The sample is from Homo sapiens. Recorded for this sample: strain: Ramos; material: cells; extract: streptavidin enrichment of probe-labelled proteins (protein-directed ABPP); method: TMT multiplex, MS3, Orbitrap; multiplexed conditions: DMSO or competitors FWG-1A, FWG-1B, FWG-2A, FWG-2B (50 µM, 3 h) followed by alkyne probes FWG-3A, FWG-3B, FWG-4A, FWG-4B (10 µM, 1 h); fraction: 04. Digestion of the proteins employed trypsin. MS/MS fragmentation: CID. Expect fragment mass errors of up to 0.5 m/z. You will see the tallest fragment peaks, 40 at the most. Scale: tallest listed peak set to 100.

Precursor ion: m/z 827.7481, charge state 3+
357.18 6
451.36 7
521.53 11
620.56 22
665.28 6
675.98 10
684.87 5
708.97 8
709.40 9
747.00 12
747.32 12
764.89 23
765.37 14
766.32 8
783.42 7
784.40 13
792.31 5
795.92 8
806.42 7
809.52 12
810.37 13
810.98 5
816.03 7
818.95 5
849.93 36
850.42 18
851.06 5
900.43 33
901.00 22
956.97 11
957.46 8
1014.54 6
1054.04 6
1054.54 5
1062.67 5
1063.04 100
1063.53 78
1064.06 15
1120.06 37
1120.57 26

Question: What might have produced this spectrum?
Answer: NQNPDLTGLC[Carbamidomethyl]EPTPQDHIK[TMTpro] (0.99)

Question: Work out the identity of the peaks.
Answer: y1 451.36, y6++ 521.53, y8++ 620.56, y9++ 684.87, y10++ 764.89, y12++ 849.93, y13++ 900.43, y14++ 956.97, y15++ 1014.54, y16++ 1063.04, y16+++ 709.40, y17++ 1120.06, y17+++ 747.32, b3 357.18, b7 783.42, y9-H2O++ 675.98, y16-H2O++ 1054.04, b6-NH3 665.28